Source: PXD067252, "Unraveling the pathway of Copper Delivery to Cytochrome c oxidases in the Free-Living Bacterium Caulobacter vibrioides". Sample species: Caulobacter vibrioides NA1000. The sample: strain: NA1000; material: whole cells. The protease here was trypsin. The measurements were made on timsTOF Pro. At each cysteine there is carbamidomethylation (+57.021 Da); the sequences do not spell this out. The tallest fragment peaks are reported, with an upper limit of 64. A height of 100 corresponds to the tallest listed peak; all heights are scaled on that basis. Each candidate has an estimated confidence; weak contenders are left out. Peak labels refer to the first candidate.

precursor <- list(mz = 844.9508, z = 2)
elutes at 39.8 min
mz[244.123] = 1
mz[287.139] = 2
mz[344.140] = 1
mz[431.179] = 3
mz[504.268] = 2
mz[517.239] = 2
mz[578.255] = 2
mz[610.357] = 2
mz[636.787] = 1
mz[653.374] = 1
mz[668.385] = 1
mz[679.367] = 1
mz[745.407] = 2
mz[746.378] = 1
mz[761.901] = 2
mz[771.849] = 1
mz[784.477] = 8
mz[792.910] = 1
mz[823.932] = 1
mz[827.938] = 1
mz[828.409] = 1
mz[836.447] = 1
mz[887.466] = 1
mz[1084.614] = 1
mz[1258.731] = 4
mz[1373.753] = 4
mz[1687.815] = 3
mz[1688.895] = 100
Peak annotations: 784.48 (y7) | 1258.73 (y11) | 1373.75 (y12 +D) | 431.18 (b4) | 668.39 (y6-NH3) | 792.91 (y14-NH3²⁺) | 836.45 (precursor-NH3²⁺) | 1688.90 (precursor)
Suggested sequence: SIDDLFVDVPVSARR
Conf.: 0.60
Close rivals: other, 0.40